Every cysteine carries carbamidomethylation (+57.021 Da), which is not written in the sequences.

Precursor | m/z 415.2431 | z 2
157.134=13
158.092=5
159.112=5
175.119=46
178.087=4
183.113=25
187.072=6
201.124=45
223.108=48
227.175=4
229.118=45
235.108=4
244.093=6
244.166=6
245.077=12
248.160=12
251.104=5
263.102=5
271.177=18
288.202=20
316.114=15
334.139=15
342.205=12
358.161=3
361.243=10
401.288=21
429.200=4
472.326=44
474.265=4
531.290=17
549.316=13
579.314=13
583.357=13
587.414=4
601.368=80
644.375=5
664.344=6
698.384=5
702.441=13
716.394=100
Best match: IDEALLR
Probability correct: 0.30
Close rivals: LDEAIIR, probability 0.30; LDEALLR, probability 0.30
Mass alone cannot separate the I and L versions.
Observed mass: 828.472 Da
Peak identities for the first candidate:
175.12  y1
288.20  y2
401.29  y3
472.33  y4
601.37  y5
716.39  y6
229.12  b2
358.16  b3
429.20  b4
158.09  y1-NH3
271.18  y2-NH3
583.36  y5-H2O
698.38  y6-H2O
201.12  a2
227.18  int(LL)
245.08  int(DE)
316.11  int(DEA)

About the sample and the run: Sample conditions: organism: Thalassiosira pseudonana; strain: CCMP1335; material: whole cells; treatment: cobalt added (no zinc); time: log phase; medium: EDTA-buffered trace metal seawater medium. Peptides were produced with trypsin as the protease. Measurements were performed with Q Exactive as the instrument.